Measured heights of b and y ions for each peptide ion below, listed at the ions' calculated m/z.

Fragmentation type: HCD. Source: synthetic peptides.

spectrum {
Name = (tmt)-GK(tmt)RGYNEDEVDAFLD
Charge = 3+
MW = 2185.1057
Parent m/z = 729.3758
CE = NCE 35
mass	Height %	Annotation
134.045	2	y1
247.129	13	y2
400.779	1	b3²⁺
567.843	1	b6²⁺
632.364	4	b7²⁺
689.878	25	b8²⁺
754.399	17	b9²⁺
803.933	5	b10²⁺
861.447	100	b11²⁺
896.965	43	b12²⁺
970.499	11	b13²⁺
}

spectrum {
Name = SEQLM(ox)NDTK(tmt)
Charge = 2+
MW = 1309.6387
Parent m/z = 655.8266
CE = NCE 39
mass	Height %	Annotation
217.082	44	b2
345.140	59	b3
376.276	50	y1
427.218	4	y5²⁺
458.225	14	b4
477.323	100	y2
592.350	43	y3
706.393	76	y4
853.429	23	y5
966.513	7	y6
}

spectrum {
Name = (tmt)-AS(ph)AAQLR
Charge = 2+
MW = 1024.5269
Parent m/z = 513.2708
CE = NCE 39
mass	Height %	Annotation
175.119	100	y1
288.203	24	y2
301.207	28	b1
416.262	9	y3
468.206	7	b2
487.299	11	y4
539.243	7	b3
558.336	30	y5
610.280	12	b4
738.339	14	b5
851.423	2	b6
}

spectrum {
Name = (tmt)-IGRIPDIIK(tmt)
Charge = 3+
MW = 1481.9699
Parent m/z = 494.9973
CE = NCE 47
mass	Height %	Annotation
278.692	65	b3²⁺
335.234	6	b4²⁺
343.254	33	b1
376.276	100	y1
383.760	5	b5²⁺
400.276	25	b2
407.765	1	y5²⁺
441.274	93	b6²⁺
489.360	55	y2
497.816	5	b7²⁺
554.358	1	b8²⁺
556.377	8	b3
570.869	3	y8²⁺
602.444	37	y3
717.471	12	y4
814.524	16	y5
881.541	19	b6
927.608	2	y6
994.625	2	b7
}

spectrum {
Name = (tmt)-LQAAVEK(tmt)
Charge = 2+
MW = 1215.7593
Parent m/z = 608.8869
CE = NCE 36
mass	Height %	Annotation
343.254	59	b1
376.276	100	y1
471.313	49	b2
505.318	43	y2
542.350	28	b3
604.387	19	y3
613.387	50	b4
675.424	36	y4
712.456	33	b5
746.461	51	y5
841.498	15	b6
874.520	46	y6
}